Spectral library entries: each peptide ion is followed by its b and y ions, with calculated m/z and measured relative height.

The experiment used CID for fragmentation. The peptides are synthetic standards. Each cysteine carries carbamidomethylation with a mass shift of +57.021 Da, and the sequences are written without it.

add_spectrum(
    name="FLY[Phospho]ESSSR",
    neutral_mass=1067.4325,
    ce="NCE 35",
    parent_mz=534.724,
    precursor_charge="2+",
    moz=[808.287, 461.189, 565.258, 504.189, 261.160, 436.215, 921.371, 349.183, 633.232, 262.151, 807.296, 175.119, 720.264],
    ab=[100, 17, 15, 14, 13, 10, 9, 5, 5, 3, 2, 1, 1],
    ann=["y6", "y7^2", "y5", "b3", "b2", "y4", "y7", "y3", "b4", "y2", "b6", "y1", "b5"]
)

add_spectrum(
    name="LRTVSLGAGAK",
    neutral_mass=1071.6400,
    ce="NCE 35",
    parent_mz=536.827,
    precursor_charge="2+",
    moz=[926.542, 855.505, 803.462, 463.775, 798.483, 516.314, 603.346, 670.425, 403.230, 727.446, 470.309, 275.171, 428.256, 480.285, 702.414, 270.192, 557.341, 346.208, 218.150, 371.240, 399.745, 364.227, 402.235, 351.711, 258.661, 302.177, 279.174, 959.563],
    ab=[100, 55, 45, 39, 38, 31, 25, 25, 23, 23, 19, 18, 16, 15, 14, 12, 12, 11, 9, 8, 8, 4, 4, 3, 2, 2, 1, 1],
    ann=["b10", "b9", "y9", "b10^2", "b8", "y6", "y7", "b6", "y5", "b7", "b4", "y3", "b9^2", "y10^2", "y8", "b2", "b5", "y4", "y2", "b3", "b8^2", "b7^2", "y9^2", "y8^2", "y6^2", "y7^2", "b5^2", "y10"]
)

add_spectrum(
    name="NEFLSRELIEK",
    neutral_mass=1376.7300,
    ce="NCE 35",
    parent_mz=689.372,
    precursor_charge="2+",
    moz=[1102.589, 567.830, 1231.632, 989.505, 874.499, 876.421, 391.161, 987.583, 1134.652, 276.155, 502.324, 389.239, 632.351, 244.093, 747.378, 787.467, 631.366, 374.193, 495.256, 438.714, 494.295, 504.245, 551.798, 616.320],
    ab=[100, 70, 63, 48, 27, 25, 23, 23, 19, 15, 13, 12, 12, 8, 8, 7, 5, 3, 3, 2, 2, 2, 2, 2],
    ann=["b9", "y9^2", "b10", "b8", "y7", "b7", "b3", "y8", "y9", "y2", "y4", "y3", "y10^2", "b2", "b6", "y6", "y5", "b6^2", "b8^2", "b7^2", "y8^2", "b4", "b9^2", "b10^2"]
)

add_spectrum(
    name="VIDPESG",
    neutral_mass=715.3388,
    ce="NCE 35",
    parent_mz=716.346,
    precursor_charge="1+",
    moz=[389.167, 504.194, 641.314, 554.282, 292.114, 328.187, 425.239],
    ab=[100, 54, 43, 22, 2, 2, 2],
    ann=["y4", "y5", "b6", "b5", "y3", "b3", "b4"]
)